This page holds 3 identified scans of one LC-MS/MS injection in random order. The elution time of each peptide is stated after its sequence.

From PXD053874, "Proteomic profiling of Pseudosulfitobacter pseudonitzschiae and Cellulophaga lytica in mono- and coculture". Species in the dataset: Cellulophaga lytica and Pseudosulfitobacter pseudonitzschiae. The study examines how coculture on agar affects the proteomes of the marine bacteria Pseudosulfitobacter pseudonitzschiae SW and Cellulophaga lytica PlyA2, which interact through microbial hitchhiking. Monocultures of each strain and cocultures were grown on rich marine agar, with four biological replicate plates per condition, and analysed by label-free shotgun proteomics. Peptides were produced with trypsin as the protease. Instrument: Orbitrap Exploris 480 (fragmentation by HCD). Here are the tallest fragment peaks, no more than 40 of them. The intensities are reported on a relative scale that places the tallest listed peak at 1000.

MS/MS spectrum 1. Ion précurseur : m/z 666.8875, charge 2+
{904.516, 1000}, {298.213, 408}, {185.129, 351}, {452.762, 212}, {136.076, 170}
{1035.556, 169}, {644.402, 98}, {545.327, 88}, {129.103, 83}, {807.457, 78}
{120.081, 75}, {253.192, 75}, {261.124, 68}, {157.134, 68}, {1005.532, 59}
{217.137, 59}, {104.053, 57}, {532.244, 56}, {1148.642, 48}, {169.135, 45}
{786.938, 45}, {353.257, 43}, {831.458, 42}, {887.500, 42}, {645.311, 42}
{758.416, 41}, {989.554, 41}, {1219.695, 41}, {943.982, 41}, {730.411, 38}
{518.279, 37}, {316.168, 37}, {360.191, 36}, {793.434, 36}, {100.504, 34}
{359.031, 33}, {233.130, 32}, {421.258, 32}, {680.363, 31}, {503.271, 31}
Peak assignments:
- y5, 545.327
- y6, 644.402
- y7, 807.457
- y8, 904.516
- y8 2+, 452.762
- y9, 1035.556
- y9 2+, 518.279
- y10, 1148.642
- b2, 185.129
- b3, 298.213
- y1-H2O, 129.103
- a2, 157.134
- int. PY-CO, 233.130
- int. PY, 261.124
- int. ALM, 316.168
- int. PYV, 360.191
- int. PYVGD, 532.244
- immonium M, 104.053
- immonium Y, 136.076
First choice: LALMPYVGDLLK
Confidence: 0.99
Also possible: none found
RT (min): 47.2

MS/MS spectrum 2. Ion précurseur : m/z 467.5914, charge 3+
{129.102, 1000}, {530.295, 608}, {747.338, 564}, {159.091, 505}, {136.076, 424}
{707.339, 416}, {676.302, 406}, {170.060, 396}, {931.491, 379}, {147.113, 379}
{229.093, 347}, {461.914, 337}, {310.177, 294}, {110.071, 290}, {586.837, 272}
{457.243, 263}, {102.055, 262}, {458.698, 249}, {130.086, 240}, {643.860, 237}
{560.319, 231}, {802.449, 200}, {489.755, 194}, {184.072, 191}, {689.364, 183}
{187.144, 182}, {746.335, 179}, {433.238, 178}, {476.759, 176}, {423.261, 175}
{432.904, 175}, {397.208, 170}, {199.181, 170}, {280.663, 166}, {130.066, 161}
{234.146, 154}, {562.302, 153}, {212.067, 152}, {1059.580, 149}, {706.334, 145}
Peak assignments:
- y1, 147.113
- y2, 310.177
- y3, 423.261
- y4, 560.319
- y4 2+, 280.663
- y5, 689.364
- y6, 802.449
- y7, 931.491
- y8, 1059.580
- y8 2+, 530.295
- y9 2+, 586.837
- y10 2+, 643.860
- b2, 229.093
- b8 2+, 489.755
- y1-H2O, 129.102
- y1-NH3, 130.086
- y7-H2O 2+, 457.243
- b2-NH3, 212.067
- p-NH3 3+, 461.914
- immonium E, 102.055
- immonium H, 110.071
- immonium Y, 136.076
First choice: NNIKELEHLYK
Confidence: 0.99
Also possible: none found
RT (min): 22.1

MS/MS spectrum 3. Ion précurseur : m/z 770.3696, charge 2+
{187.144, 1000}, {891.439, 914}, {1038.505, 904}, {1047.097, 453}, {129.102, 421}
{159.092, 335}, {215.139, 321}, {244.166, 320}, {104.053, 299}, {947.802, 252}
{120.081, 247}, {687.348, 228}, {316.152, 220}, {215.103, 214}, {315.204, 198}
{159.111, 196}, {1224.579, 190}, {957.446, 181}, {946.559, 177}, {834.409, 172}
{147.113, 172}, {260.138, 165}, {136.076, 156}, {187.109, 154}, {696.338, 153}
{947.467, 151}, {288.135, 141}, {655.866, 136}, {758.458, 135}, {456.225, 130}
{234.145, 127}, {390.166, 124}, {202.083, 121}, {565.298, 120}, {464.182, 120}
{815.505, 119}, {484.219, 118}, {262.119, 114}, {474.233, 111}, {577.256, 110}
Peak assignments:
- y1, 147.113
- y2, 244.166
- y3, 315.204
- y6, 687.348
- y7, 834.409
- y8, 891.439
- y9, 1038.505
- y10, 1224.579
- b2, 215.103
- b3, 316.152
- y1-H2O, 129.102
- b4-H2O, 484.219
- a2, 187.109
- int. TW-CO, 260.138
- int. GFG, 262.119
- int. TW, 288.135
- immonium F, 120.081
- immonium W, 159.092
First choice: VDTWFGFGWEAPK
Confidence: 0.99
Also possible: none found
RT (min): 46.0